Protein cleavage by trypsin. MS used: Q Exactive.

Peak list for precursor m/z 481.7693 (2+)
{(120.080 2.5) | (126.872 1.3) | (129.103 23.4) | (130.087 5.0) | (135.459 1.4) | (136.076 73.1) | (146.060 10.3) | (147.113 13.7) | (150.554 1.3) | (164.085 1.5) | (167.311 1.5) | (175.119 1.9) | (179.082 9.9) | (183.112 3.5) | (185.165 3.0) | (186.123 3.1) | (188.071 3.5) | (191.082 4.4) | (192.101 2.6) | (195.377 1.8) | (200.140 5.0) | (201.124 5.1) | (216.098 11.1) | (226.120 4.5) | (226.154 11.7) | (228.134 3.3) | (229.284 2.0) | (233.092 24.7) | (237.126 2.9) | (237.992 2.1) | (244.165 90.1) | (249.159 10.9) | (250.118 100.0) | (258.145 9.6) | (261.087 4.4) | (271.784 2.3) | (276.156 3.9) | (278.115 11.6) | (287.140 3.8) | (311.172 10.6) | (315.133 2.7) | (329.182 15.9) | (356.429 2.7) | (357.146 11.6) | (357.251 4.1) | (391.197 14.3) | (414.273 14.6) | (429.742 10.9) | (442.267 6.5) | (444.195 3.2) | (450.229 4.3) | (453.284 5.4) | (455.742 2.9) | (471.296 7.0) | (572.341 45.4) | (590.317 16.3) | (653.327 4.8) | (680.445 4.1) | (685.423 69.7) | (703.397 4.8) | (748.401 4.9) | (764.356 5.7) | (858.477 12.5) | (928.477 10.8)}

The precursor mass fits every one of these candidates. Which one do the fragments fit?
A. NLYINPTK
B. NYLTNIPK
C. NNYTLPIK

B - NYLTNIPK. Matches (b and y ions) = 4 for A, 8 for B and 2 for C.

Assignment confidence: very high
Ions assigned: 147.113 = y1 | 244.165 = y2 | 357.251 = y3 | 471.296 = y4 | 572.341 = y5 | 685.423 = y6 | 278.115 = b2 | 391.197 = b3 | 129.103 = y1-H2O | 130.087 = y1-NH3 | 226.154 = y2-H2O | 453.284 = y4-H2O | 261.087 = b2-NH3 | 250.118 = a2 | 200.140 = int NI-CO | 216.098 = int TN | 228.134 = int NI | 311.172 = int LTN-H2O | 329.182 = int LTN | 442.267 = int LTNI | 136.076 = immonium Y